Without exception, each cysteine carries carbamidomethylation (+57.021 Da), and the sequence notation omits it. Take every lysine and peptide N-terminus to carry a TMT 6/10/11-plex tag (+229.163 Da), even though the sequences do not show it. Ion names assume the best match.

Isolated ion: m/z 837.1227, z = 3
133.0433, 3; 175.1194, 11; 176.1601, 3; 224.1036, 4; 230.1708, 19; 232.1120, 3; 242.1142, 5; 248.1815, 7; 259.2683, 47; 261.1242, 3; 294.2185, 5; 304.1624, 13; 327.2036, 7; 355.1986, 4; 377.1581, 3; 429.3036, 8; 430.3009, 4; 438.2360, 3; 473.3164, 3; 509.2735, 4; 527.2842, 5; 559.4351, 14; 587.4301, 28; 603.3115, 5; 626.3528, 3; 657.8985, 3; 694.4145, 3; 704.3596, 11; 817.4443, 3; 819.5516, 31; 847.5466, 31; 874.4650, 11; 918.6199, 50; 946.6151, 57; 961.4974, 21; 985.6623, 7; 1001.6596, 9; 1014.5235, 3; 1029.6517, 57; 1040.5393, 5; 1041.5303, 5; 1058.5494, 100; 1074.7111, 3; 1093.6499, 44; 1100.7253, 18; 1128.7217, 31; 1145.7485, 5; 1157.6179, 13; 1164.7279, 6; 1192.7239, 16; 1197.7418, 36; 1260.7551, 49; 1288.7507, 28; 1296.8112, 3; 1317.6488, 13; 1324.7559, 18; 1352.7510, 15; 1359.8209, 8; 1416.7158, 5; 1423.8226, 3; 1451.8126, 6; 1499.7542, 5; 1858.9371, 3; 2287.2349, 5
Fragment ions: 1058.5494 y10, 1029.6517 b5-CH4SO, 946.6151 b4, 918.6199 a4, 1093.6499 b5, 1128.7217 b6-CH4SO, 847.5466 b3, 819.5516 a3, 1288.7507 b7-CH4SO, 587.4301 b1, 961.4974 y9, 230.1708 cleaved tag, 1324.7559 a7, 1192.7239 b6, 1352.7510 b7, 559.4351 a1, 1157.6179 y11, 304.1624 y2, 1317.6488 y12, 704.3596 y6, 874.4650 y8, 175.1194 y1, 1164.7279 a6, 1451.8126 b8, 1416.7158 y13, 1041.5303 y10-NH3, 294.2185 b1^2, 603.3115 y5, 242.1142 internal PSG, 1040.5393 y10-H2O, 527.2842 internal PSGITA, 1499.7542 y14-CH4SO, 355.1986 internal PSGI, 224.1036 internal PSG-H2O, 133.0433 immonium C(cam), 1423.8226 a8, 817.4443 y7, 261.1242 internal PY, 1858.9371 y17-CH4SO
Rank 1: KPYVM(+15.99)VCVPSGITAVEER (almost certain, 99%)
Modified residues: oxidation on M5 | Calculated monoisotopic mass: 2508.3486 Da | Intensity explained: 74% | Backbone bonds with an ion: 14 of 17 | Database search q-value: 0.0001 | Organism: Bacillus subtilis | Order taken from the database: P2-Y3, A14-E16

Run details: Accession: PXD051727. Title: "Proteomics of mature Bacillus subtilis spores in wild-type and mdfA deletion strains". The sample was sourced from Bacillus subtilis PY79. Recorded for this sample: strain: PY79; material: mature spores; extract: high pH reversed-phase peptide fraction; fraction: 6. Protein cleavage by trypsin. Instrument | Orbitrap Fusion.